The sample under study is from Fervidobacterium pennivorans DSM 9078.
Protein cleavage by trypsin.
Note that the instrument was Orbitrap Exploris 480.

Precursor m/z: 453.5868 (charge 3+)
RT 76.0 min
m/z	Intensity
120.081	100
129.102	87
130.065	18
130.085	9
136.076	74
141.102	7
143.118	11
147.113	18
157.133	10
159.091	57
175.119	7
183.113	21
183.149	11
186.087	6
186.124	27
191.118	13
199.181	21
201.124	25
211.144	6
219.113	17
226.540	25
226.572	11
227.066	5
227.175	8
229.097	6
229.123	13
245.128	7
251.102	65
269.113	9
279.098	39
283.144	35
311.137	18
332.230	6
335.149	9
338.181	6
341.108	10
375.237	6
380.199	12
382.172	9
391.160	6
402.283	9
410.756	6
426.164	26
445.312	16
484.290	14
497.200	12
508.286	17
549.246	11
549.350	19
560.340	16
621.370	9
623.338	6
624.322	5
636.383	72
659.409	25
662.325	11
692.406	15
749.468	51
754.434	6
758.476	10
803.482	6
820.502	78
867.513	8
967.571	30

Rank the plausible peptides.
{"IDYFALSFVRK": "near certain"}

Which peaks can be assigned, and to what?
imm F at 120.081 | y1-H2O+ at 129.102 | y1-NH3+ at 130.085 | imm Y at 136.076 | y1+ at 147.113 | a2+ at 201.124 | y6++ at 375.237 | y3+ at 402.283 | y7++ at 410.756 | internal DYF at 426.164 | y8++ at 484.290 | internal DYFA at 497.200 | y4+ at 549.350 | y10++ at 623.338 | y5+ at 636.383 | y6+ at 749.468 | y7-NH3+ at 803.482 | y7+ at 820.502 | y8+ at 967.571